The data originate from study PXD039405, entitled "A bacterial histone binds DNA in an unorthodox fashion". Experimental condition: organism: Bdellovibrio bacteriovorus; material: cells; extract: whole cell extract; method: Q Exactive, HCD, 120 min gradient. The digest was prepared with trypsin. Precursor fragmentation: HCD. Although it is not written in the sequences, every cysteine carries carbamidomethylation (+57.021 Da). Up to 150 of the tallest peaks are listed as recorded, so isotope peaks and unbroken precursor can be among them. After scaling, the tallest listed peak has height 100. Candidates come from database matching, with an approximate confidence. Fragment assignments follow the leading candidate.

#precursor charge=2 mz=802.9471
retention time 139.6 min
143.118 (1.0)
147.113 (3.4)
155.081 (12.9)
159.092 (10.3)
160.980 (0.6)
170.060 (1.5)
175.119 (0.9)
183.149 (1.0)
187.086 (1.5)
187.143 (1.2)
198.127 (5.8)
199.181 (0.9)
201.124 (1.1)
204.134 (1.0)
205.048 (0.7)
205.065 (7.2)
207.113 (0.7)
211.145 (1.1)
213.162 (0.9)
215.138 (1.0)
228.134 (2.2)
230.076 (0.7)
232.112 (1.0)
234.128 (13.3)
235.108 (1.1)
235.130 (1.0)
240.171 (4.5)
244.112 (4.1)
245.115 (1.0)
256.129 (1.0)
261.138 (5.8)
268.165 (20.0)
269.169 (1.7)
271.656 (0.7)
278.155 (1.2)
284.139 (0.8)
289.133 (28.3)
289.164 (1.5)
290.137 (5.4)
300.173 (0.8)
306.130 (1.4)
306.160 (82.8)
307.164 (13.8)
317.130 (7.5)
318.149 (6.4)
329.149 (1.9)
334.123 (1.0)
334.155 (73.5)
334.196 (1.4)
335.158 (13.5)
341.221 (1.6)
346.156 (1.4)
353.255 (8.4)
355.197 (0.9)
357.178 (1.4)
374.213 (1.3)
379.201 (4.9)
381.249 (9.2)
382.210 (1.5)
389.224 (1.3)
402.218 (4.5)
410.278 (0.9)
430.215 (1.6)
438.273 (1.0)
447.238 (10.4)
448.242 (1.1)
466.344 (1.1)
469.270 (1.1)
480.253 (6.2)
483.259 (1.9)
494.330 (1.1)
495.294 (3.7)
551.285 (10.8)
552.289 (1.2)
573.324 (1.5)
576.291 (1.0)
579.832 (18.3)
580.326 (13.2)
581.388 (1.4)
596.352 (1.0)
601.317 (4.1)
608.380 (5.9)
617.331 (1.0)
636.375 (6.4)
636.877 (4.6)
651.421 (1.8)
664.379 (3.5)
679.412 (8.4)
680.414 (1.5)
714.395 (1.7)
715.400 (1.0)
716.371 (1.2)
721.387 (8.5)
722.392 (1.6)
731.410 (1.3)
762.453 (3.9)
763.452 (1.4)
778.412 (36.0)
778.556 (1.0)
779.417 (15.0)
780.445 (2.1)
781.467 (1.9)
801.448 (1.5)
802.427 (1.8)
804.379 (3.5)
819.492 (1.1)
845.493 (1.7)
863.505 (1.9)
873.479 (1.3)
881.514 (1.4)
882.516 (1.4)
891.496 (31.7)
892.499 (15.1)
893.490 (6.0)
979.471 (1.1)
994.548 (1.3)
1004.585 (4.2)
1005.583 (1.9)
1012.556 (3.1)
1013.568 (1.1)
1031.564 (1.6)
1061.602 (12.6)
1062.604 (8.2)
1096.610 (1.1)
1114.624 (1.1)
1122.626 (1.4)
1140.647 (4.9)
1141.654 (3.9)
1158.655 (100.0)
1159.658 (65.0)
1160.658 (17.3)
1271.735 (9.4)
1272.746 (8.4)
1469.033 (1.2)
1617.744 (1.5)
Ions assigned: 147.11 y(1) | 155.08 int. PG | 159.09 immonium W | 183.15 int. LP-CO | 211.15 int. LP | 228.13 int. LGG | 268.17 int. LPG | 269.17 int. LPG 13C | 278.16 y(2) | 306.16 a(2) | 307.16 a(2) 13C | 334.16 b(2) | 335.16 b(2) 13C | 341.22 int. GILG | 379.20 y(3) | 381.25 int. LPGI | 438.27 int. PGILG | 447.24 b(3) | 448.24 b(3) 13C | 480.25 y(4) | 495.29 int. PGILGG | 551.29 y(5) | 552.29 y(5) 13C | 579.83 y(12)^2 | 601.32 b(5) | 636.38 y(13)^2 | 636.88 y(13)^2 13C | 664.38 y(6) | 714.40 b(6) | 715.40 b(6) 13C | 721.39 y(7) | 722.39 y(7) 13C | 778.41 y(8) | 779.42 y(8) 13C | 873.48 y(9)-H2O | 891.50 y(9) | 892.50 y(9) 13C | 1004.59 y(10) | 1005.58 y(10) 13C | 1061.60 y(11) | 1062.60 y(11) 13C | 1140.65 y(12)-H2O | 1141.65 y(12)-H2O 13C | 1158.66 y(12) | 1159.66 y(12) 13C | 1160.66 y(12) 13C2 | 1271.74 y(13) | 1272.75 y(13) 13C
Hits:
#1 WFLPGILGGLATTMK: high
Theoretical neutral mass: 1603.8796 Da; Backbone bonds with an ion: 13 of 14; Taxon: Bdellovibrio bacteriovorus; Measured neutral mass: 1603.880 Da; Order not shown by the fragments: W1-F2